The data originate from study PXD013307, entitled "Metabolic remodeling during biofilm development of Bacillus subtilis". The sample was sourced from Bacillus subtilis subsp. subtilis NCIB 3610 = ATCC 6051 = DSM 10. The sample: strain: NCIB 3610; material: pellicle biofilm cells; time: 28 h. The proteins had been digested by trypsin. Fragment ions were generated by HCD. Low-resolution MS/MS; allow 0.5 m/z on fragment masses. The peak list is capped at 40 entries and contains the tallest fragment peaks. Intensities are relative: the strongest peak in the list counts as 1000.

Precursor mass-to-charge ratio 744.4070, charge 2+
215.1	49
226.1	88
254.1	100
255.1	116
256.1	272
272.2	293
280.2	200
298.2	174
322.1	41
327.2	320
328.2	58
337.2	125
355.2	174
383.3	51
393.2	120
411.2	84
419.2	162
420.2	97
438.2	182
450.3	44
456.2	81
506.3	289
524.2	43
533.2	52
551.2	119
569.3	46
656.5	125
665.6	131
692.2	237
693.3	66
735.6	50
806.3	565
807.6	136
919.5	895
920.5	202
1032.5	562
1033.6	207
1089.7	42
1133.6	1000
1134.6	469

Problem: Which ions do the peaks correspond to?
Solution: 272.2 = y2 +PR; 419.2 = y3 +F; 506.3 = y4 +S; 692.2 = y5 +W; 806.3 = y6 +N; 919.5 = y7 +L; 1032.5 = y8 +I; 1133.6 = y9 +T; 665.6 = y11++ +PV; 256.1 = b3 +TGP; 355.2 = b4 +V; 456.2 = b5 +T; 569.3 = b6 +I; 254.1 = y2-H2O; 255.1 = y2-NH3; 656.5 = y11-H2O++; 337.2 = b4-H2O; 438.2 = b5-H2O; 551.2 = b6-H2O; 327.2 = a4; 735.6 = parent-H2O++; 693.3 = y5 13C; 920.5 = y7 13C; 1033.6 = y8 13C; 1134.6 = y9 13C

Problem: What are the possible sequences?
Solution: {"TGPVTILNWSFPR": "near certain"}

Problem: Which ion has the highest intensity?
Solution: At m/z 1133.6 the ion is y9, which denotes the last 9 residues (TILNWSFPR), charge 1+.

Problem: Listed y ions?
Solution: y2, y3, y4, y5, y6, y7, y8, y9 and y11.

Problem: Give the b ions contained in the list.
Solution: b3, b4, b5 and b6.